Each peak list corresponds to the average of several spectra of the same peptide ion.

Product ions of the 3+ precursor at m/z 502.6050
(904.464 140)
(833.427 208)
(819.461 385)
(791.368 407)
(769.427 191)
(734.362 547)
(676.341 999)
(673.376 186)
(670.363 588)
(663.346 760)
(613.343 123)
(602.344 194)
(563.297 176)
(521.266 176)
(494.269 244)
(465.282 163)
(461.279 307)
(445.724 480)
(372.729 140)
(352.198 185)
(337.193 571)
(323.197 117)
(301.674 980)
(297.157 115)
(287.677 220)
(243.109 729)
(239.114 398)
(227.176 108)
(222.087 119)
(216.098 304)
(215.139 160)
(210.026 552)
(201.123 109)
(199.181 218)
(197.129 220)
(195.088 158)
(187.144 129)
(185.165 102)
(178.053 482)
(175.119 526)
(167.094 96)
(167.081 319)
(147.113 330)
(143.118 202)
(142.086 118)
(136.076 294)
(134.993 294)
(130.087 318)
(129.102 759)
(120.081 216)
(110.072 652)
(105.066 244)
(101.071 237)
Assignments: y1+ +R at 175.119 | y5+ at 563.297 | y7+ +GN at 734.362 | y8+ +V at 833.427 | y9+ +A at 904.464 | y10++ +H at 521.266 | b2+ +TH at 239.114 | b3+ +L at 352.198 | b4+ +L at 465.282 | b5+ +H at 602.344 | b5++ at 301.674 | b6+ +A at 673.376 | b6++ at 337.193 | y6-CH4SO+ at 613.343 | y7-CH4SO+ at 670.363 | y8-CH4SO+ at 769.427 | immonium H at 110.072
Leading candidate: THLLHAVGNGIM[Oxidation]AR (0.99)
Modified residues: oxidation on M12 | Molecular formula: C64H108N22O18S | Calculated mass: 1504.7933 Da | Share of listed intensity explained: 35% | Backbone bonds with an ion: 8 of 13

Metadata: Organism(s): Escherichia coli. Fragmentation by HCD.